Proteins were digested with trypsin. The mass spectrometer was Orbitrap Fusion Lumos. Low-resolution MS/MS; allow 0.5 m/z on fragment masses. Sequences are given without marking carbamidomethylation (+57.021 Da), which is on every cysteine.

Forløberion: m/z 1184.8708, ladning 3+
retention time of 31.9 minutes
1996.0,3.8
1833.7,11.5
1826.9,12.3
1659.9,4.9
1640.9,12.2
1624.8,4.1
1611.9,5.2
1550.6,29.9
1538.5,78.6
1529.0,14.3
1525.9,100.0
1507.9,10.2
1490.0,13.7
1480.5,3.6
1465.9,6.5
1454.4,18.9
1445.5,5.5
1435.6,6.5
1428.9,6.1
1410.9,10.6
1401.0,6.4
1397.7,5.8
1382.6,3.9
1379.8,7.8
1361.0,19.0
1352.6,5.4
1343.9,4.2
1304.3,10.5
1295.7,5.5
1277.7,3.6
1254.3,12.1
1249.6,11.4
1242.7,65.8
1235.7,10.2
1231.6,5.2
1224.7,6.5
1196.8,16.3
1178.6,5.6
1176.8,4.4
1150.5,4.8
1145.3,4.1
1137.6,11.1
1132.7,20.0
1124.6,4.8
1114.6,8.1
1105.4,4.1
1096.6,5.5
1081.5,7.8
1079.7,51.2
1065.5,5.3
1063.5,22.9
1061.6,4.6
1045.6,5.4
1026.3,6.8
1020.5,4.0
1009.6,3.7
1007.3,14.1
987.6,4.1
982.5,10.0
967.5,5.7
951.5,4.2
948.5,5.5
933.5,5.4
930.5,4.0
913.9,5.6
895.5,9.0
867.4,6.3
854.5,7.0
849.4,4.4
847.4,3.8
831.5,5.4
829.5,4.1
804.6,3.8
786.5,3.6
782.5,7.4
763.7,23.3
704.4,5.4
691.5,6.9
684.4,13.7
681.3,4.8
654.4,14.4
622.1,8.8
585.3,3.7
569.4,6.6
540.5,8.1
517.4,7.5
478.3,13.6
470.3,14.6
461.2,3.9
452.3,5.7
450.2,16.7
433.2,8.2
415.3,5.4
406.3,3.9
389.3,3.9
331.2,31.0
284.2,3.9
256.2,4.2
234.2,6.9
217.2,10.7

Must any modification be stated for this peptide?
No modification to report.

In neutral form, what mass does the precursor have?
Multiplying (m/z − 1.00728) by 3 gives a neutral mass of 3551.591 Da.

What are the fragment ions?
217.2 → b2
331.2 → b3
389.3 → y3
450.2 → a4
461.2 → b4-NH3
478.3 → b4
517.4 → y4
540.5 → y9 2+
622.1 → y10 2+
654.4 → y5
763.7 → y13 2+
782.5 → y6
895.5 → y7
930.5 → b9-NH3
982.5 → y8
1007.3 → y18 2+
1061.6 → y9-H2O
1079.7 → y9
1196.8 → y21 2+
1224.7 → y10-H2O
1242.7 → y10
1254.3 → y22 2+
1361.0 → y24 2+
1410.9 → y25 2+
1428.9 → y12
1454.4 → y26 2+
1490.0 → y27 2+
1507.9 → y13-H2O
1525.9 → y13
1538.5 → y28 2+
1611.9 → y29 2+
1640.9 → y14
1659.9 → y30-H2O 2+
1826.9 → y16
1996.0 → y18-NH3

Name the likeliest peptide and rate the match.
TDNFPASVDVDYTDGEGEDPADYPSLQHKIEK 99%

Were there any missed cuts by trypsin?
The sequence shows 1: after K29.

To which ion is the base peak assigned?
m/z 1525.9 is due to y13, that is, the last 13 residues (PADYPSLQHKIEK), charge 1+.

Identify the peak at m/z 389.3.
m/z 389.3 = y3; the last 3 residues (IEK), charge 1+.